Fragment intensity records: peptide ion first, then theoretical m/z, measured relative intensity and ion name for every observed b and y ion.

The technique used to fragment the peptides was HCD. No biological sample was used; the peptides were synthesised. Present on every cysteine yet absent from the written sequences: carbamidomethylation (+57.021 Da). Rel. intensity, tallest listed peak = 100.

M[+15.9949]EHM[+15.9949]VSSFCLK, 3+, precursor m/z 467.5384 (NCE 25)
	(147.113,7) = y(1)
	(260.197,6) = y(2)
	(281.093,13) = b(4)^2+
	(284.152,6) = y(4)^2+
	(327.668,8) = y(5)^2+
	(330.628,10) = b(5)^2+
	(371.184,6) = y(6)^2+
	(374.144,21) = b(6)^2+
	(414.144,8) = b(3)
	(417.660,1) = b(7)^2+
	(420.228,18) = y(3)
	(494.236,3) = y(8)^2+
	(561.180,13) = b(4)
	(562.765,9) = y(9)^2+
	(567.296,36) = y(4)
	(627.286,7) = y(10)^2+
	(654.328,100) = y(5)
	(660.248,10) = b(5)
	(741.360,76) = y(6)
	(834.312,2) = b(7)
	(840.428,7) = y(7)

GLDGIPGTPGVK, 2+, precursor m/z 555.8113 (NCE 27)
	(171.113,7) = b(2)
	(286.140,7) = b(3)
	(328.192,3) = y(7)^2+
	(343.161,19) = b(4)
	(400.255,6) = y(4)
	(456.245,13) = b(5)
	(558.325,1) = y(6)
	(655.377,100) = y(7)
	(768.461,1) = y(8)
	(825.483,3) = y(9)
	(940.510,5) = y(10)

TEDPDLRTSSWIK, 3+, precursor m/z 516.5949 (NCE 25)
	(147.113,3) = y(1)
	(231.098,24) = b(2)
	(260.197,1) = y(2)
	(346.124,12) = b(3)
	(495.790,40) = y(8)^2+
	(553.304,2) = y(9)^2+
	(558.204,3) = b(5)
	(601.830,69) = y(10)^2+
	(659.344,100) = y(11)^2+
	(723.865,23) = y(12)^2+

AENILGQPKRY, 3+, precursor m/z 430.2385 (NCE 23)
	(201.087,22) = b(2)
	(315.130,6) = b(3)
	(374.709,12) = y(6)^2+
	(428.214,2) = b(4)
	(431.251,34) = y(7)^2+
	(487.793,16) = y(8)^2+
	(544.814,100) = y(9)^2+
	(563.330,5) = y(4)
	(609.336,14) = y(10)^2+
	(748.410,4) = y(6)
	(861.494,3) = y(7)

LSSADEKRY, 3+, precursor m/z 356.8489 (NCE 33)
	(182.081,4) = y(1)
	(201.123,5) = b(2)
	(298.164,14) = y(4)^2+
	(338.182,23) = y(2)
	(355.677,26) = y(5)^2+
	(391.196,35) = y(6)^2+
	(434.712,33) = y(7)^2+
	(466.277,66) = y(3)
	(478.228,19) = y(8)^2+
	(595.320,66) = y(4)
	(710.347,100) = y(5)
	(781.384,73) = y(6)
	(868.416,12) = y(7)

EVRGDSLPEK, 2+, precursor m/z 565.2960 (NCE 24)
	(147.113,34) = y(1)
	(276.155,4) = y(2)
	(373.208,99) = y(3)
	(379.196,1) = b(7)^2+
	(385.219,3) = b(3)
	(427.722,7) = b(8)^2+
	(451.241,2) = y(8)^2+
	(486.292,2) = y(4)
	(492.243,3) = b(9)^2+
	(500.775,100) = y(9)^2+
	(557.268,42) = b(5)
	(573.324,39) = y(5)
	(644.300,5) = b(6)
	(745.373,3) = y(7)
	(757.384,87) = b(7)
	(854.437,2) = b(8)
	(983.479,34) = b(9)

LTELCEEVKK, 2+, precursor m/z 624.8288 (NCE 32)
	(147.113,28) = y(1)
	(215.139,69) = b(2)
	(275.208,36) = y(2)
	(344.182,33) = b(3)
	(374.276,21) = y(3)
	(396.700,6) = y(6)^2+
	(453.242,19) = y(7)^2+
	(457.266,6) = b(4)
	(503.319,17) = y(4)
	(517.763,34) = y(8)^2+
	(551.776,1) = b(9)^2+
	(568.287,87) = y(9)^2+
	(617.296,2) = b(5)
	(632.361,25) = y(5)
	(746.339,2) = b(6)
	(792.392,93) = y(6)
	(875.382,4) = b(7)
	(905.476,85) = y(7)
	(974.450,2) = b(8)
	(1034.519,100) = y(8)
	(1135.566,41) = y(9)

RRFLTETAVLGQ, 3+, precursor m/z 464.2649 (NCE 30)
	(147.076,43) = y(1)
	(204.098,31) = y(2)
	(317.182,4) = y(3)
	(402.230,6) = b(6)^2+
	(452.754,9) = b(7)^2+
	(460.278,2) = b(3)
	(488.272,71) = b(8)^2+
	(537.806,100) = b(9)^2+
	(594.348,37) = b(10)^2+
	(622.859,33) = b(11)^2+
	(975.537,5) = b(8)
	(1074.605,4) = b(9)

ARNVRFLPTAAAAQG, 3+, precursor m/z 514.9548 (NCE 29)
	(204.098,7) = y(2)
	(275.135,1) = y(3)
	(429.259,2) = b(7)^2+
	(528.309,3) = b(9)^2+
	(563.828,24) = b(10)^2+
	(599.346,60) = b(11)^2+
	(634.865,100) = b(12)^2+
	(670.383,56) = b(13)^2+
	(734.413,1) = b(14)^2+
	(857.510,4) = b(7)

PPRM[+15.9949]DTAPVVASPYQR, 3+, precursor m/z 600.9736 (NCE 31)
	(175.119,5) = y(1)
	(282.150,14) = y(4)^2+
	(303.178,1) = y(2)
	(307.142,11) = b(5)^2+
	(325.666,5) = y(5)^2+
	(357.666,7) = b(6)^2+
	(361.185,3) = y(6)^2+
	(393.184,33) = b(7)^2+
	(441.711,60) = b(8)^2+
	(466.241,5) = y(3)
	(491.245,65) = b(9)^2+
	(508.780,11) = y(9)^2+
	(540.779,24) = b(10)^2+
	(563.294,50) = y(4)
	(576.298,9) = b(11)^2+
	(613.276,4) = b(5)
	(619.814,2) = b(12)^2+
	(650.326,64) = y(5)
	(714.324,5) = b(6)
	(721.363,100) = y(6)
	(785.361,58) = b(7)
	(820.431,85) = y(7)
	(852.430,6) = y(15)^2+
	(919.500,22) = y(8)
	(981.482,23) = b(9)
	(1016.552,25) = y(9)
	(1080.551,3) = b(10)
	(1087.589,1) = y(10)
	(1151.588,1) = b(11)
	(1188.637,2) = y(11)